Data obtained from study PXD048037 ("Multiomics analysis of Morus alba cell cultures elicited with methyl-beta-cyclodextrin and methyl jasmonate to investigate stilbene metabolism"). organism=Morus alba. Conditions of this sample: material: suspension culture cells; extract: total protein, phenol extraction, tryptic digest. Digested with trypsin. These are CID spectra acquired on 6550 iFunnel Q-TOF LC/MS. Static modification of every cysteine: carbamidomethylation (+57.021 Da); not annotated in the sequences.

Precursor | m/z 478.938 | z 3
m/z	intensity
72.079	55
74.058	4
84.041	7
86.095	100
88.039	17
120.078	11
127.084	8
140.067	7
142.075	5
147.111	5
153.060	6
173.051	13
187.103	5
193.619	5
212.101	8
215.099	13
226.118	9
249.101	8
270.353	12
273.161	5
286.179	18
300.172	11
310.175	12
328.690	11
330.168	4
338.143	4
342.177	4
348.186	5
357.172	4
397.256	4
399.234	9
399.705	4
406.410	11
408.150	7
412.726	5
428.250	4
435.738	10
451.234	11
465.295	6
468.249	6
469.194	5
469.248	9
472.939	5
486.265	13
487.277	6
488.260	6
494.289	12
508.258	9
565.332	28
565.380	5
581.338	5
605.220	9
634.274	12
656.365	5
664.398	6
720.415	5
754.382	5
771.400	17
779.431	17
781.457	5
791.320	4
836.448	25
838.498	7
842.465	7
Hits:
1. [Carbamyl]-KGGLSIGDVAAIYK (favoured)
Explained peaks: V immonium = 72.079, L/I immonium = 86.095, D immonium = 88.039, y1 = 147.111, b2-NH3 = 212.101, y2 = 310.175, b7²⁺ = 328.690, int DVAA = 357.172, b4 = 399.234, b9²⁺ = 435.738, b5-H2O = 468.249, b5-NH3 = 469.248, parent-H2O³⁺ = 472.939, b5 = 486.265, y4 = 494.289, y5 = 565.332, b6-H2O = 581.338, b7 = 656.365, y6 = 664.398, b8-NH3 = 754.382, b8 = 771.400, y7 = 779.431, y8 = 836.448